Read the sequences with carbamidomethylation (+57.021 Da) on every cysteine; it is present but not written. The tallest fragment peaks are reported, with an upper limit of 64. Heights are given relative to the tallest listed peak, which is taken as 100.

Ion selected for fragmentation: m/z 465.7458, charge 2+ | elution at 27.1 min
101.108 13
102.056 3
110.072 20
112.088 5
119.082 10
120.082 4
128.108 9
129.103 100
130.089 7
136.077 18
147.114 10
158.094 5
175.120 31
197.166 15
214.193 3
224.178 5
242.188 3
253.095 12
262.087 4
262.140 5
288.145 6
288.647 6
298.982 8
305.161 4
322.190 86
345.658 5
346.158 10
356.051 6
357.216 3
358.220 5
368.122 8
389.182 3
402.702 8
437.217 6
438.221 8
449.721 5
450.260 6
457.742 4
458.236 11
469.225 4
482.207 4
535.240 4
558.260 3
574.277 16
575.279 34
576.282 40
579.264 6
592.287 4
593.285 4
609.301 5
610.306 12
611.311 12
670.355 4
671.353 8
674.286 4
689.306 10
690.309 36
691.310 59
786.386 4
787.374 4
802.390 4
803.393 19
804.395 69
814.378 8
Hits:
- KLDHDFR (0.99)
Chemical formula: C41H63N13O12
Calculated monoisotopic mass: 929.4719 Da
Precursor error: +5.5 ppm
Cleavages seen: 6 of 6
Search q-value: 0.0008
Observed mass: 929.477 Da
Termini: one end was not made by the enzyme
Assigned peaks: 175.120 y1 | 322.190 y2 | 437.217 y3 | 574.277 y4 | 689.306 y5 | 802.390 y6 | 242.188 b2 | 357.216 b3 | 609.301 b5 | 158.094 y1-NH3 | 305.161 y2-NH3 | 224.178 b2-H2O | 101.108 a1 | 214.193 a2 | 368.122 int(DHD) | 110.072 immonium H | 112.088 immonium R-NH3 | 120.082 immonium F

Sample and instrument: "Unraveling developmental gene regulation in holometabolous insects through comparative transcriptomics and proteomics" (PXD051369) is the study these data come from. Sample: Bombyx mori. Experimental condition: material: whole animal; time: egg, freshly laid (white); stage: egg. Digestion: trypsin. Tandem mass spectra were obtained on Orbitrap Exploris 480 by means of HCD fragmentation.